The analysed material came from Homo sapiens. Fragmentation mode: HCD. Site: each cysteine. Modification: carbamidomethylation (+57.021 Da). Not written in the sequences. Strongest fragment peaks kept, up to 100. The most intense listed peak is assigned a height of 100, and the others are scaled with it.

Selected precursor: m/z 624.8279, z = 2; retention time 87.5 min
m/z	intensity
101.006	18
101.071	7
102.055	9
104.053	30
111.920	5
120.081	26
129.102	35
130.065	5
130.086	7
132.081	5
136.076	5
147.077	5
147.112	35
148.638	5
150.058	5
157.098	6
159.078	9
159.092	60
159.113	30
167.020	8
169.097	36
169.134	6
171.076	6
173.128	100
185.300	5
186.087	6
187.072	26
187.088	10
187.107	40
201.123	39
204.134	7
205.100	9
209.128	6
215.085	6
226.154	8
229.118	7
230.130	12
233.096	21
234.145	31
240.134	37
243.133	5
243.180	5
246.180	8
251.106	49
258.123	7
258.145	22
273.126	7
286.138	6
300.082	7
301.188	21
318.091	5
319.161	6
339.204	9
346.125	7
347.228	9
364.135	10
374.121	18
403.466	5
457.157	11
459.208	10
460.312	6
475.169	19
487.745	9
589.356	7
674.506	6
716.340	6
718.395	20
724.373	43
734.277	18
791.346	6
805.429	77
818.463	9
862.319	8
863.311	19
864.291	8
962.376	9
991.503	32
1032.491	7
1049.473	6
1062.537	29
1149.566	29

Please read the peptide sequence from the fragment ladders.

The precursor is at m/z 624.8279, its charge is 2+, and its neutral mass is 1247.641 Da.

y fragments, read from the C-terminus, starting with one water and one proton (19.018):
y1 147.112: +128.094 = K
y2 234.145: +87.033 = S
y3 347.228: +113.083 = L/I
y4 460.312: +113.084 = L/I
y5 589.356: +129.044 = E
y6 718.395: +129.039 = E
y7 805.429: +87.034 = S
y8 991.503: +186.074 = W
y9 1062.537: +71.034 = A
y10 1149.566: +87.029 = S
The last y ion falls 99.08 short of MH+, which corresponds to V

The b series is read from the N-terminus and starts from a proton (1.007):
b2 187.107: +186.100 = maybe S + V; order not shown
b3 258.145: +71.038 = A

matched_peptide = VSAWSEELISK; calculated_mass = 1247.640 Da. These steps cannot tell L from I.

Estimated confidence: firm
Peaks accounted for: [(102.055, "immonium E"), (129.102, "y1-H2O"), (130.086, "y1-NH3"), (147.112, "y1"), (159.092, "immonium W"), (159.113, "a2"), (169.097, "b2-H2O"), (187.107, "b2"), (234.145, "y2"), (240.134, "b3-H2O"), (258.145, "b3"), (346.125, "internal-SEE"), (347.228, "y3"), (459.208, "internal-SEEL"), (460.312, "y4"), (487.745, "y8-NH3^2+"), (589.356, "y5"), (718.395, "y6"), (805.429, "y7"), (991.503, "y8"), (1062.537, "y9"), (1149.566, "y10")]